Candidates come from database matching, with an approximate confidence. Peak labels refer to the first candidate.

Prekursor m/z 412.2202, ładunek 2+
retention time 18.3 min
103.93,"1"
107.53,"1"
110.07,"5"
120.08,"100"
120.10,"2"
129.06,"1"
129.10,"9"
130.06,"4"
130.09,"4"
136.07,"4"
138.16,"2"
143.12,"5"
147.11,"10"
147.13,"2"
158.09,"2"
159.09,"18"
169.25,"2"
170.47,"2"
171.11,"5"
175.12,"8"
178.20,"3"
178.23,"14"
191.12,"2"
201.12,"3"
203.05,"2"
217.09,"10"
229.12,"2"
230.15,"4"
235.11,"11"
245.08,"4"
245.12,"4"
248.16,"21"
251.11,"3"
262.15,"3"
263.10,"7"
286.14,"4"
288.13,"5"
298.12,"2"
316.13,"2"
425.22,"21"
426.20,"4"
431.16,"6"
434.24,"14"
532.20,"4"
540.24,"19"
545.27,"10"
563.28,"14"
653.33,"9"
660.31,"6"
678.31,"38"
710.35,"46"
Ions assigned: 136.07 -> immonium Y, 143.12 -> a2, 158.09 -> y1-NH3, 171.11 -> b2, 175.12 -> y1, 245.12 -> y2-NH3, 262.15 -> y2, 286.14 -> int. GID, 425.22 -> y3, 540.24 -> y4, 653.33 -> y5, 710.35 -> y6
Call: IGIDYSR (confidence 99%)
Theoretical neutral mass: 822.4236 Da; Bond coverage: 6 of 6; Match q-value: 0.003; Observed mass: 822.426 Da; Order not shown by the fragments: none

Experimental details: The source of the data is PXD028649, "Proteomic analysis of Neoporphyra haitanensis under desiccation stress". Source species: Pyropia haitanensis. Recorded for this sample: material: thalli; treatment: desiccation to 5% relative water content. Digest: trypsin. The peptide ions were fragmented by HCD; the mass spectrometer was Orbitrap Fusion Lumos.